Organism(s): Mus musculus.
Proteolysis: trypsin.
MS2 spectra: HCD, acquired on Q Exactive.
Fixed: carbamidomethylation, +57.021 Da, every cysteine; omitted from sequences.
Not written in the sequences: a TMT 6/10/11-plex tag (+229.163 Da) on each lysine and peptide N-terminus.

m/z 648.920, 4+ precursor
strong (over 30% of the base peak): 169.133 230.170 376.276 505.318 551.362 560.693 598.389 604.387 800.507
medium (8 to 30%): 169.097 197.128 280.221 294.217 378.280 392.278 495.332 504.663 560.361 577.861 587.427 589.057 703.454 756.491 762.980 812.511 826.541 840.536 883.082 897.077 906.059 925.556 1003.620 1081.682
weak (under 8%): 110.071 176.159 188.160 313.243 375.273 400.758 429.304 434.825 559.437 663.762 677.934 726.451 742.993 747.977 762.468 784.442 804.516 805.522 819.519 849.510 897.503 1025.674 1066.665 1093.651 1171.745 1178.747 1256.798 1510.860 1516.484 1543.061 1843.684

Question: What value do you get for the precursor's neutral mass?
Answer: 2591.651 Da. Working: subtract the proton mass 1.00728 from the m/z, then multiply by 4.

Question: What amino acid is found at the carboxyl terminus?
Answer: Lysine (K).

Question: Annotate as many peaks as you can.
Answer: 376.276 y1 +K; 505.318 y2 +E; 604.387 y3 +V; 703.454 y4 +V; 800.507 y5 +P; 400.758 y5^2+; 1081.682 y8 +PAI; 1003.620 y14^2+; 587.427 b1 +K; 294.217 b1^2+; 392.278 b3^2+ +PV; 1025.674 b5 +IE; 577.861 b6^2+ +E; 756.491 b7^2+ +K; 504.663 b7^3+; 840.536 b9^2+ +PA; 560.693 b9^3+; 897.077 b10^2+ +I; 598.389 b10^3+; 663.762 b12^3+ +PV; 747.977 b7-NH3^2+; 559.437 a1; 169.097 int. PA; 169.133 int. PV-CO; 197.128 int. PV; 925.556 int. PVIEEK; 230.170 intact tag

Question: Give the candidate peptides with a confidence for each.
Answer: KPVIEEKPAIPVVEK
Match probability: 0.99

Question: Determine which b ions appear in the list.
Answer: b1, b3, b5, b6, b7, b9, b10 and b12.

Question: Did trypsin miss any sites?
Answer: Zero missed sites.